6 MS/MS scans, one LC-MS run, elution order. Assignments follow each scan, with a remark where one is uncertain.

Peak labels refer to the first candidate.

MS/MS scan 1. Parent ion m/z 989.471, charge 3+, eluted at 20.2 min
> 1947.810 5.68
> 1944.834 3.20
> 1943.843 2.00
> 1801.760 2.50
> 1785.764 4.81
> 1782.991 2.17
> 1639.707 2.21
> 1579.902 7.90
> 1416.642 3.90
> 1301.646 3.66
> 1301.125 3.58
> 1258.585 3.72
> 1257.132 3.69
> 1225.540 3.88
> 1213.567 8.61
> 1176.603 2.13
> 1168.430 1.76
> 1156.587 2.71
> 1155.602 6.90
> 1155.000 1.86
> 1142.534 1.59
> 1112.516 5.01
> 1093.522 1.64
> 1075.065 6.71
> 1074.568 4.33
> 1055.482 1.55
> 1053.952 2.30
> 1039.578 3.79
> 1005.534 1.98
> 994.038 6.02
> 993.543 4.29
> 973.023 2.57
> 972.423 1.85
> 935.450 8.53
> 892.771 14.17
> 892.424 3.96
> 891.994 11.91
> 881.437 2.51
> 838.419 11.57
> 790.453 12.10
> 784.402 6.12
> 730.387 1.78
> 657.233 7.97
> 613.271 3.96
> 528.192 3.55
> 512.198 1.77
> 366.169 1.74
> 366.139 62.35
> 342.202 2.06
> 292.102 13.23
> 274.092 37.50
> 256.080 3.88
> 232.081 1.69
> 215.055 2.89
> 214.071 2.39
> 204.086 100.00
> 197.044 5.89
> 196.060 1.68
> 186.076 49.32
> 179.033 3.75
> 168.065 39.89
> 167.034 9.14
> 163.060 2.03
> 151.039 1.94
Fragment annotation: none
Proposed peptides: unassigned

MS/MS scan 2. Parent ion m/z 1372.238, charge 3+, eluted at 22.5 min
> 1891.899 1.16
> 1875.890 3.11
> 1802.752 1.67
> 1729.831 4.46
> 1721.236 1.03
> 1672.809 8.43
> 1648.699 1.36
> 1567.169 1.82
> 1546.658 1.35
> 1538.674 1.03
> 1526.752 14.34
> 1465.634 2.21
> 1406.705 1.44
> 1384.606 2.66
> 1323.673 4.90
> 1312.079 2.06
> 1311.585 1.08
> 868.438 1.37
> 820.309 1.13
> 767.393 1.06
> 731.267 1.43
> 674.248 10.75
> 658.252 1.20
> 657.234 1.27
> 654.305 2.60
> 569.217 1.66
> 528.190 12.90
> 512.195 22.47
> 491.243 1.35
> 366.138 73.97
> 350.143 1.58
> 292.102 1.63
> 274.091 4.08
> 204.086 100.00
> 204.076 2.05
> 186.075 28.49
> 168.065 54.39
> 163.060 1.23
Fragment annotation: 204.086 = HexNAc; 366.138 = HexHexNAc; 168.065 = HexNAc-2H2O; 186.075 = HexNAc-H2O; 512.195 = HexHexNAcFuc; 1526.752 = Y1; 528.190 = Hex2HexNAc; 1672.809 = Y1+Fuc; 1323.673 = Y0; 1729.831 = Y2; 274.091 = NeuAc-H2O; 1875.890 = Y2+Fuc; 654.305 = y(5); 292.102 = NeuAc; 868.438 = y(7); 491.243 = y(4); 657.234 = HexHexNAcNeuAc; 1891.899 = Y3; 767.393 = y(6)
Proposed peptides:
  IVN[Glycan:HexNAc6Hex7Fuc1NeuAc1]ETLYENTK isolated at M+1, probability 0.90

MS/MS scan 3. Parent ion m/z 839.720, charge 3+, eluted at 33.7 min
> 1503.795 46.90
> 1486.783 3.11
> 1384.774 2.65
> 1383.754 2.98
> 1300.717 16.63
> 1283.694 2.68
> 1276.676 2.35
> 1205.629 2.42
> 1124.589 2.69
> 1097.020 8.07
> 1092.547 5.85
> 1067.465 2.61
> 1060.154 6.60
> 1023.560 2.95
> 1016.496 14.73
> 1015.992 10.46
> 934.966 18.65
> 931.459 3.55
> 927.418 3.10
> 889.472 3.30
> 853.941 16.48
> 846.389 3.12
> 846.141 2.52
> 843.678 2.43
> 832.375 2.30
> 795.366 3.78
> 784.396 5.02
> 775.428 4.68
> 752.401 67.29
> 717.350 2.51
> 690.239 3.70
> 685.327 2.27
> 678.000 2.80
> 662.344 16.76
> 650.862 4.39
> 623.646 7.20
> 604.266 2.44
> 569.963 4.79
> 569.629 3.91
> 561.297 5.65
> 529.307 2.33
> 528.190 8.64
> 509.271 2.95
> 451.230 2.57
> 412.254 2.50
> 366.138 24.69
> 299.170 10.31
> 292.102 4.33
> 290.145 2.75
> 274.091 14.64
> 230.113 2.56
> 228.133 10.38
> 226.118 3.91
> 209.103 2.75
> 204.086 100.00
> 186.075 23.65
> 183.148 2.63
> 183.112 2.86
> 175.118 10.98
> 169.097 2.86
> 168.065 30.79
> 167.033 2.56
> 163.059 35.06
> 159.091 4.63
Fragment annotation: 204.086 = HexNAc; 752.401 = Y1(2+); 1503.795 = Y1; 168.065 = HexNAc-2H2O; 366.138 = HexHexNAc; 186.075 = HexNAc-H2O; 934.966 = Y3(2+); 662.344 = y(6); 1300.717 = Y0; 853.941 = Y2(2+); 1016.496 = Y4(2+) isotope; 175.118 = y(1); 1015.992 = Y4(2+); 228.133 = b(2); 299.170 = b(3); 528.190 = Hex2HexNAc; 1097.020 = Y5(2+); 623.646 = Y3(3+); 561.297 = y(5); 569.963 = Y2(3+) isotope; 775.428 = y(7); 650.862 = Y0(2+); 569.629 = Y2(3+); 889.472 = y(8); 509.271 = b(5)-NH3; 290.145 = y(2); 412.254 = b(4)
Proposed peptides:
  LNAINITSALDR with an N-glycan of about 1216 Da, composition not settled, probability 0.90

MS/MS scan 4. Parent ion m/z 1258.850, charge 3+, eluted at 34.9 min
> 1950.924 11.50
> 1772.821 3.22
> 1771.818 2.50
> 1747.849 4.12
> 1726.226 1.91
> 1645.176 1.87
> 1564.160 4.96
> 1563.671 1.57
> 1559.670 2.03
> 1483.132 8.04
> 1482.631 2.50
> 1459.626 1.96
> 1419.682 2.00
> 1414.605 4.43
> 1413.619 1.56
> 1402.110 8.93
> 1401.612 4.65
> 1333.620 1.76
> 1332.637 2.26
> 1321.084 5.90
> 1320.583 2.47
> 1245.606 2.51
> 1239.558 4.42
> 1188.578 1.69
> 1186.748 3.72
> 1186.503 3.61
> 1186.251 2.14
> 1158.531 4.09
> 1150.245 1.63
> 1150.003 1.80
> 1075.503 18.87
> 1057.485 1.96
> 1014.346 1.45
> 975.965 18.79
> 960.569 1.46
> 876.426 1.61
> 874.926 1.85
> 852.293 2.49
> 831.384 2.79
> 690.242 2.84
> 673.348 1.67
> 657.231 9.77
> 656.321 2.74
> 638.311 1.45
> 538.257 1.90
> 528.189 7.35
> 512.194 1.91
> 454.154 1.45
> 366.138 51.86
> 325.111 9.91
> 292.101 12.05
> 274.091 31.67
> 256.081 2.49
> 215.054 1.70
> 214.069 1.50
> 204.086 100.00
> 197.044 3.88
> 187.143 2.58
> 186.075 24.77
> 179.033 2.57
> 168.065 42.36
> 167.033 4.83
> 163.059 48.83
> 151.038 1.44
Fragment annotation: 204.086 = HexNAc; 366.138 = HexHexNAc; 168.065 = HexNAc-2H2O; 186.075 = HexNAc-H2O; 1075.503 = y(9); 975.965 = Y1(2+); 1950.924 = Y1; 528.189 = Hex2HexNAc; 1321.084 = Y5(2+) isotope; 1239.558 = Y4(2+); 1747.849 = Y0; 1158.531 = Y3(2+); 831.384 = y(7); 656.321 = b(7)-NH3; 187.143 = a(2); 1245.606 = y(11); 1320.583 = Y5(2+); 1332.637 = y(12); 1419.682 = y(13); 1057.485 = y(9)-H2O; 538.257 = y(9)(2+); 1188.578 = y(10); 673.348 = b(7)
Proposed peptides:
  TLNSSGLPFGSYTFEK carrying about 2027 Da of N-glycan of unsettled composition, probability 0.90

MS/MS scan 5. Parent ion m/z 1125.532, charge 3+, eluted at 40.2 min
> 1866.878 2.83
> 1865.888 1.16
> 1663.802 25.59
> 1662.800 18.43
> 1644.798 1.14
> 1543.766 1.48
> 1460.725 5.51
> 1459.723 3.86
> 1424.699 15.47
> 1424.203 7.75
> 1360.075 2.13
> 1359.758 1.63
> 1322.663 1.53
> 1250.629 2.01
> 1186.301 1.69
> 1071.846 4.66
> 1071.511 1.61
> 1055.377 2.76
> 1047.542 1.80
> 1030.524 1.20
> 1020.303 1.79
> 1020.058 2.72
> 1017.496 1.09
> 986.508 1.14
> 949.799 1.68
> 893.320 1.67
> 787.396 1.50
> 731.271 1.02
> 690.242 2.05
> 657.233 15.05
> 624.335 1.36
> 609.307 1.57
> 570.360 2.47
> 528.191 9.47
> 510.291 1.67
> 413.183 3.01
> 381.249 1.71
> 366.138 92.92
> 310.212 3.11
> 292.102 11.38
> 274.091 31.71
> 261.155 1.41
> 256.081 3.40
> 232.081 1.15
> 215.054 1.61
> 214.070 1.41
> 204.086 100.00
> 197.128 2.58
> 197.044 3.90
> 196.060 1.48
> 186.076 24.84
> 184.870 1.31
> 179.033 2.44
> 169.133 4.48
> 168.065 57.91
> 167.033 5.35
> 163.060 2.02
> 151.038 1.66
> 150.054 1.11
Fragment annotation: none
Proposed peptides: no confident match

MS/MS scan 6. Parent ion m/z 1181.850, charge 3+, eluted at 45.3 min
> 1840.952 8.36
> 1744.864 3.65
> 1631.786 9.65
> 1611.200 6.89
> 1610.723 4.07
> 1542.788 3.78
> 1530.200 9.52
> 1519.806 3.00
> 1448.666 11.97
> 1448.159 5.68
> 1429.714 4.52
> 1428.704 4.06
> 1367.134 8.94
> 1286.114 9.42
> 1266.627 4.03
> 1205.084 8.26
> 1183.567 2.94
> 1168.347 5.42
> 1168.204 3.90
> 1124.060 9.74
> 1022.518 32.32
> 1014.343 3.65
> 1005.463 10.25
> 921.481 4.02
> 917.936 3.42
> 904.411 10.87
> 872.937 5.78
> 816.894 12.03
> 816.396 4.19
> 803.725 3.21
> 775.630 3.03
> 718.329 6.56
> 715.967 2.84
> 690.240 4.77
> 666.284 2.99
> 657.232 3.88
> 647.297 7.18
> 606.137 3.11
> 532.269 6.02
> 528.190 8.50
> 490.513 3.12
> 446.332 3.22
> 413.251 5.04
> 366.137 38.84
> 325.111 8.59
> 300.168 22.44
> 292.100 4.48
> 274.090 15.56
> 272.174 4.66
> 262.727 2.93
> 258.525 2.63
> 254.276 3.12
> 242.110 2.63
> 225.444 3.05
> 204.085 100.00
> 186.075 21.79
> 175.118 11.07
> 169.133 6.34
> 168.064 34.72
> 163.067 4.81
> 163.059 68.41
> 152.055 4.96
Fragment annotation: 204.085 = HexNAc; 366.137 = HexHexNAc; 168.064 = HexNAc-2H2O; 1022.518 = Y1(2+); 300.168 = b(2); 186.075 = HexNAc-H2O; 175.118 = y(1); 904.411 = y(7); 1005.463 = y(8); 1124.060 = Y2(2+); 1286.114 = Y4(2+); 1367.134 = Y5(2+); 528.190 = Hex2HexNAc; 1840.952 = Y0; 1205.084 = Y3(2+); 647.297 = y(5); 718.329 = y(6); 532.269 = y(4); 413.251 = b(3); 272.174 = a(2); 1429.714 = y(12) isotope; 1428.704 = y(12); 803.725 = Y3(3+)
Proposed peptides:
  LWLPVNLTWADLEDR plus an N-glycan near 1703 Da; its composition is open, probability 0.90

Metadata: Digestion of the proteins employed trypsin. MS2 fragmentation method: HCD.